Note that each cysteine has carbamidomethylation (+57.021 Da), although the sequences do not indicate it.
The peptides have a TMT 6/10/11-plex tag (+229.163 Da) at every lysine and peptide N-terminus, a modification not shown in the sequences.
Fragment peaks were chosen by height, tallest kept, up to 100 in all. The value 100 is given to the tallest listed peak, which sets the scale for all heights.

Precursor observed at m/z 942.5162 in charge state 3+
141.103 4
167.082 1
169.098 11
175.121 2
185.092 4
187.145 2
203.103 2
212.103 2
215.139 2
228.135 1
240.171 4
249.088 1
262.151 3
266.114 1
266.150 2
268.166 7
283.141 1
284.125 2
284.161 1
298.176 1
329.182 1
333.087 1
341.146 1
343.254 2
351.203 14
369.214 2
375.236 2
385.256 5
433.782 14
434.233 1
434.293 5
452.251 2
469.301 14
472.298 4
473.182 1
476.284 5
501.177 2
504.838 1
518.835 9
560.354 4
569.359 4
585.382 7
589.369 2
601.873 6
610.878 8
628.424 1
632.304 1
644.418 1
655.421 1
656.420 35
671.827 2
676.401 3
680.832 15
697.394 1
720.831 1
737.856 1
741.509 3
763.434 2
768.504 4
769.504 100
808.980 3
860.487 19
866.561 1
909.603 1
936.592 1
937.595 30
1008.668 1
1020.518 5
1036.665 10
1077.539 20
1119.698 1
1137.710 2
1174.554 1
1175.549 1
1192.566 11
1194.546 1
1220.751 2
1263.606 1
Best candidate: LELALPAVTTINPAN(deam)GCPSSLTLSR [99%]
Elemental formula: C120[13C]4H210N31[15N]O40S
Calculated mass: 2824.5207 Da
Error: +2.1 ppm
Share of listed intensity explained: 76%
Measured neutral mass: 2824.527 Da
Interpreted peaks: 141.103 (int PA-28) | 167.082 (int PS-18) | 169.098 (int PA) | 175.121 (y1) | 185.092 (int PS) | 187.145 (int TI-28) | 203.103 (int TT) | 212.103 (int NP) | 215.139 (int TI) | 228.135 (int IN) | 262.151 (y2) | 268.166 (int PAV) | 283.141 (int NPA) | 284.125 (int PAN(deam)) | 329.182 (int TIN) | 333.087 (int N(deam)GC) | 341.146 (int PAN(deam)G) | 343.254 (b1) | 369.214 (int PAVT) | 375.236 (y3) | 472.298 (b2) | 476.284 (y4) | 501.177 (int PAN(deam)GC) | 585.382 (b3) | 589.369 (y5) | 628.424 (a4) | 632.304 (y12(2+)) | 656.420 (b4) | 671.827 (y13-18(2+)) | 676.401 (y6) | 680.832 (y13(2+)) | 737.856 (y14(2+)) | 741.509 (a5) | 763.434 (y7) | 769.504 (b5) | 860.487 (y8) | 866.561 (b6) | 909.603 (a7) | 937.595 (b7) | 1008.668 (a8) | 1020.518 (y9) | 1036.665 (b8) | 1077.539 (y10) | 1119.698 (b9-18) | 1137.710 (b9) | 1174.554 (y11-18) | 1175.549 (y11-17) | 1192.566 (y11) | 1220.751 (b10-18) | 1263.606 (y12)

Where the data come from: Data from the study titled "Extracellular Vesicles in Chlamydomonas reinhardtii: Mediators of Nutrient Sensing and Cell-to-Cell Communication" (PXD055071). The sample originates from Chlamydomonas reinhardtii. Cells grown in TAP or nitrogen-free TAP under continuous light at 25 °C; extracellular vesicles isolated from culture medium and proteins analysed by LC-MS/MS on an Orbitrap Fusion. The sample: material: extracellular vesicles from culture medium. The sample was digested using trypsin. Which instrument and fragmentation? Orbitrap Fusion and HCD.